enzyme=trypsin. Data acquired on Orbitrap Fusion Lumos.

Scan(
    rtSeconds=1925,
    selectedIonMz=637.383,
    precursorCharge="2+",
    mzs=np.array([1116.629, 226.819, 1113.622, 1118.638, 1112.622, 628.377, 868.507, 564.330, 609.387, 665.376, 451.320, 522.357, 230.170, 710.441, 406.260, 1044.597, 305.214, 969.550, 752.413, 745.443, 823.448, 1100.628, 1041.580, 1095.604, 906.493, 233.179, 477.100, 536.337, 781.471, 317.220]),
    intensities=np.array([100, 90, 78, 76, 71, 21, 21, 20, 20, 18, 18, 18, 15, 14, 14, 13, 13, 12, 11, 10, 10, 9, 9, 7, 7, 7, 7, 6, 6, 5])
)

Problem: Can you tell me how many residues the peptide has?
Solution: Residue count: 7.

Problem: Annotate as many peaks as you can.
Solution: 305.214 = cleaved tag | 406.260 = b1 | 451.320 = y1 | 522.357 = y2 | 536.337 = a3 | 564.330 = b3 | 609.387 = y3 | 628.377 = prec-H2O++ | 665.376 = b4 | 710.441 = y4 | 752.413 = b5 | 781.471 = y5 | 823.448 = b6 | 868.507 = y6

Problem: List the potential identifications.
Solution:
  [TMTpro]-TSATSAK[TMTpro] (99%)

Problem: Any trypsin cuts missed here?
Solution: Count: 0.

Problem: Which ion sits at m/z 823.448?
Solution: Peak at m/z 823.448, assigned b6: the first 6 residues (TSATSA), charge 1+.

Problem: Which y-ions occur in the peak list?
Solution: y1, y2, y3, y4, y5 and y6.